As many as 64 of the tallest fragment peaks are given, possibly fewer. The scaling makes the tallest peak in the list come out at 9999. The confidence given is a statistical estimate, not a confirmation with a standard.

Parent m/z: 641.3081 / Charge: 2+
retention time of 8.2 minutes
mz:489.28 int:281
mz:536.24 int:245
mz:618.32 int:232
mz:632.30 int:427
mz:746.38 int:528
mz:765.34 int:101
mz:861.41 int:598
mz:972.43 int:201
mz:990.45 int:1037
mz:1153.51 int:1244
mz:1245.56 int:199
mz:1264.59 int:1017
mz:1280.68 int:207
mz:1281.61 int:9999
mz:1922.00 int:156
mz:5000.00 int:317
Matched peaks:
ion	m/z
y4	489.28
y5 +E	618.32
y6 +Q	746.38
y7 +D	861.41
y8 +E	990.45
y9 +Y	1153.51
b4	536.24
y8-H2O	972.43
precursor-H2O 2+	632.30
precursor	1281.61
Proposed peptides: {"KYEDQENSIR": "99%"}
Intensity explained: 88%
Bond coverage: 6 of 9
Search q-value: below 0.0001
Stretches of unproven order: N7-R10

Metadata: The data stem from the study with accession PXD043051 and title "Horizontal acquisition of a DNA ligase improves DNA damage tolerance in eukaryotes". Derived from Adineta vaga. Recorded for this sample: material: whole animal soluble protein extract. The enzyme used for digestion was trypsin. The mass spectrometer used for acquisition was timsTOF Pro.